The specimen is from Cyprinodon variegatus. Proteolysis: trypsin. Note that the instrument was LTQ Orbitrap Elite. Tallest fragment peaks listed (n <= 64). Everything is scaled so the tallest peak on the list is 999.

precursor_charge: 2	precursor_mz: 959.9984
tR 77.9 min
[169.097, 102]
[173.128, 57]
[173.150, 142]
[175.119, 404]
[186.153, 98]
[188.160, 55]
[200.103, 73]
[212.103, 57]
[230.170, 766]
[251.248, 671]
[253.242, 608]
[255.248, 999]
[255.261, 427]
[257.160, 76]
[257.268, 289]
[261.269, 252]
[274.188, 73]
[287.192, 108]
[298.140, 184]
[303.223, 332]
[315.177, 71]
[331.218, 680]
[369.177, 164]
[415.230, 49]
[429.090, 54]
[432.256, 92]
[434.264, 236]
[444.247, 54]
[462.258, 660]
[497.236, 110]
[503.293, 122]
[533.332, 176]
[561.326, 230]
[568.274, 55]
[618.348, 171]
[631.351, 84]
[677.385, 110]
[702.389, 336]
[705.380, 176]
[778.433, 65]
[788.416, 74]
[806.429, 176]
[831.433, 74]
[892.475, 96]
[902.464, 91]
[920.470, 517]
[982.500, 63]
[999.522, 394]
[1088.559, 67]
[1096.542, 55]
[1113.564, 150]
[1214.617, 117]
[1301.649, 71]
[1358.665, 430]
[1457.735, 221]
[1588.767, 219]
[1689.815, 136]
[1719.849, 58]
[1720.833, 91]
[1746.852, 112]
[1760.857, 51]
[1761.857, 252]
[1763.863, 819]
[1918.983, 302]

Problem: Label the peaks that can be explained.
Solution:
| m/z | ion |
|---|---|
| 230.170 | whole tag |
| 331.218 | b1 |
| 462.258 | b2 |
| 920.470 | b7 |
| 1358.665 | y14 |
| 175.119 | y1 |
| 999.522 | y10 |
| 702.389 | y7 |
| 303.223 | a1 |
| 1918.983 | parent |
| 434.264 | a2 |
| 561.326 | b3 |
| 1457.735 | y15 |
| 1588.767 | y16 |
| 298.140 | internal PAE |
| 533.332 | a3 |
| 705.380 | b5 |
| 806.429 | b6 |
| 618.348 | b4 |
| 369.177 | internal PAEA |
| 1113.564 | y11 |
| 503.293 | y5 |
| 1214.617 | y12 |
| 677.385 | a5 |
| 497.236 | internal PAEAQ |
| 169.097 | internal PA |
| 892.475 | a7 |
| 432.256 | y4 |
| 902.464 | y9 |
| 631.351 | y6 |
| 257.160 | y2-NH3 |
| 788.416 | b6-H2O |
| 831.433 | y8 |
| 274.188 | y2 |
| 200.103 | internal AQ |
| 1301.649 | y13 |
| 1088.559 | b9 |
| 778.433 | a6 |
| 982.500 | y10-NH3 |
| 212.103 | internal NP |
| 1096.542 | y11-NH3 |
| 568.274 | internal PAEAQA |
| 444.247 | b2-H2O |
| 415.230 | y4-NH3 |

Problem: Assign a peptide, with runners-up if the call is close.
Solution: [+229.1629]-TMVGSTNPAEAQAGTVR
P(correct): 0.99
Close rivals: none in contention

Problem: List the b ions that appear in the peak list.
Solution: b1, b2, b3, b4, b5, b6, b7 and b9.